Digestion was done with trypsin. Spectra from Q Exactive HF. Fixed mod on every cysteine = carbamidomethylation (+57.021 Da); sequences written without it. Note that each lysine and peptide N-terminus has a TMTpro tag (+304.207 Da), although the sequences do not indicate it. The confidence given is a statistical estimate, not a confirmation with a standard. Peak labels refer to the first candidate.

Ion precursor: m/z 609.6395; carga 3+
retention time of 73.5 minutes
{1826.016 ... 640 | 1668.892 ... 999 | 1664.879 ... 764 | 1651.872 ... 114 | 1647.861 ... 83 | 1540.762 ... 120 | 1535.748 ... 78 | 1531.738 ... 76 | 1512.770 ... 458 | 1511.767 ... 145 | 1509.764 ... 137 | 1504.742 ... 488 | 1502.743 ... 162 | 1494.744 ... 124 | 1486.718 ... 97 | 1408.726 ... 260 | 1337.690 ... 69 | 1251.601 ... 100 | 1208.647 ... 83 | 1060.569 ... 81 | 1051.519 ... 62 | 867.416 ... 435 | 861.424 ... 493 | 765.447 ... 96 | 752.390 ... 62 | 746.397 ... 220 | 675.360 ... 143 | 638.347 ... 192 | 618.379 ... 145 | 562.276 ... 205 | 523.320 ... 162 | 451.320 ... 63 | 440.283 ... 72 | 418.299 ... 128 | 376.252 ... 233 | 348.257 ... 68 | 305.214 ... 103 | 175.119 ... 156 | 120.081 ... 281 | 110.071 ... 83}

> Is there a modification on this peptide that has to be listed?
No reportable modification.

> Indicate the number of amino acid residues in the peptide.
A total of 13 residues.

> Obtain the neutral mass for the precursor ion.
In daltons, 1825.897, from (m/z − 1.00728) × 3.

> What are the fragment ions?
y_1+ +R: 175.119
y_4+ +CNL: 562.276
y_5+ +L: 675.360
y_6+ +A: 746.397
y_7+ +D: 861.424
b_1+ +A: 376.252
b_2+ +F: 523.320
b_3+ +D: 638.347
b_4+ +N: 752.390
b_5+ +D: 867.416
a_1+: 348.257
Imm-F: 120.081
intact tag: 305.214

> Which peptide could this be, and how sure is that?
AFDNDVDALCNLR [very high]

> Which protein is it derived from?
Propionyl-CoA carboxylase beta chain, mitochondrial (Pccb, P07633), residues 262 to 274.

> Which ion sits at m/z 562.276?
The signal at m/z 562.276 is annotated y_4+: the last 4 residues (CNLR), charge 1+.

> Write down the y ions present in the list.
y1, y4, y5, y6 and y7.